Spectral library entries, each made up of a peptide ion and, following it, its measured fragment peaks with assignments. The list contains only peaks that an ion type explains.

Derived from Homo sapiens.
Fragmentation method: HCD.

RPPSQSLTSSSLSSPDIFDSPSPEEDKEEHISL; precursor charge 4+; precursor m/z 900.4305
185.091/122 [internal-PS]
201.123/162 [y2-H2O]
213.086/319 [internal-PD]
300.117/127 [internal-SPD]
326.170/220 [internal-PDI]
383.712/146 [b7++]
434.237/535 [b8++]
468.747/406 [b9-H2O++]
477.752/185 [b9++]
512.265/186 [b10-H2O++]
555.778/502 [b11-H2O++]
564.786/158 [b11++]
566.303/113 [b5]
588.263/237 [internal-PDIFD]
598.321/125 [y5]
612.321/224 [b12-H2O++]
621.325/184 [b12++]
635.322/108 [b6-H2O]
653.334/215 [b6]
655.840/202 [b13-H2O++]
664.842/266 [b13++]
675.294/191 [internal-PDIFDS]
699.352/183 [b14-H2O++]
708.355/149 [b14++]
728.668/353 [y19+++]
755.355/150 [y13++]
766.420/400 [b7]
798.866/204 [y14++]
855.454/138 [y7]
856.387/157 [y15++]
867.470/314 [b8]
929.922/295 [y16++]
954.499/247 [b9]
986.464/167 [y17++]
1041.528/161 [b10]
1092.499/999 [y19++]
1110.549/543 [b11-H2O]
1128.562/424 [b11]
1136.021/321 [y20++]
1179.532/480 [y21++]
1241.635/167 [b12]
1325.631/235 [y11]
1415.708/244 [b14]
1509.723/274 [y13]
1596.748/264 [y14]
1711.770/105 [y15]
Confidence: 0.99

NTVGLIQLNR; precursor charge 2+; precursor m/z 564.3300
175.119/86 [y1]
188.103/206 [a2]
198.087/224 [b2-H2O]
199.071/49 [b2-NH3]
216.098/287 [b2]
242.150/38 [internal-IQ]
272.135/57 [y2-NH3]
284.197/25 [internal-GLI]
289.161/77 [y2]
297.155/164 [b3-H2O]
298.140/26 [b3-NH3]
315.165/58 [b3]
354.176/28 [b4-H2O]
355.160/42 [b4-NH3]
372.187/37 [b4]
385.218/44 [y3-NH3]
402.245/127 [y3]
467.261/36 [b5-H2O]
468.245/25 [b5-NH3]
512.295/43 [y4-H2O]
513.279/66 [y4-NH3]
530.304/315 [y4]
626.360/25 [y5-NH3]
643.387/440 [y5]
756.471/147 [y6]
796.469/61 [y7-NH3]
813.492/999 [y7]
912.561/340 [y8]
Confidence: 0.99